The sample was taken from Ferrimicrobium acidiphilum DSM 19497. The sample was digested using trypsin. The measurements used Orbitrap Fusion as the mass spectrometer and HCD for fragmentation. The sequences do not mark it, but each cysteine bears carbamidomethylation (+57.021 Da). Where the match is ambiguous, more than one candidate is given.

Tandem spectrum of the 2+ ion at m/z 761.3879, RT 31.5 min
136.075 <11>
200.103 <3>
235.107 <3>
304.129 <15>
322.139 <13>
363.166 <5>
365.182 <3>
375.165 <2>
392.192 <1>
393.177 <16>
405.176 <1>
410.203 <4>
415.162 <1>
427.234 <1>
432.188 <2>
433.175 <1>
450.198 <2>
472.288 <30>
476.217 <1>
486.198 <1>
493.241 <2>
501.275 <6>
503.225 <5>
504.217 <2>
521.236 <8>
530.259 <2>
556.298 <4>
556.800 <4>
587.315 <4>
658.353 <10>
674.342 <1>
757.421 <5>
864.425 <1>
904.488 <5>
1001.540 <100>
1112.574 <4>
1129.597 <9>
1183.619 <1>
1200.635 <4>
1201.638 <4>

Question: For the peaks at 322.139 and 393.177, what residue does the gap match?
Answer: gap=71.038; residue=alanine (A); residue mass=71.037

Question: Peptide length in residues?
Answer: It contains 14 residues.

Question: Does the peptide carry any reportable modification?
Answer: No, none.

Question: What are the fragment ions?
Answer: 472.288 -> y4 | 587.315 -> y5 | 658.353 -> y6 | 757.421 -> y7 | 904.488 -> y8 | 1001.540 -> y9 | 501.275 -> y9++ | 1129.597 -> y10 | 1200.635 -> y11 | 322.139 -> b3 | 393.177 -> b4 | 521.236 -> b5 | 864.425 -> b8 | 1112.574 -> y10-NH3 | 556.298 -> y10-H2O++ | 1183.619 -> y11-NH3 | 304.129 -> b3-H2O | 375.165 -> b4-H2O | 503.225 -> b5-H2O | 365.182 -> a4 | 493.241 -> a5 | 200.103 -> internal AQ | 235.107 -> internal YA | 363.166 -> internal YAQ | 450.198 -> internal SYAQ | 530.259 -> internal PFVAD | 136.075 -> immonium Y | 556.800 -> y10-H2O++ isotope | 1201.638 -> y11 isotope

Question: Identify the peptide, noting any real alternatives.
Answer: {"ASYAQPFVADPSLR": "99%"}

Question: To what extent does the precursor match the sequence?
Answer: The error is -0.7 ppm relative to the theoretical m/z of 761.3884.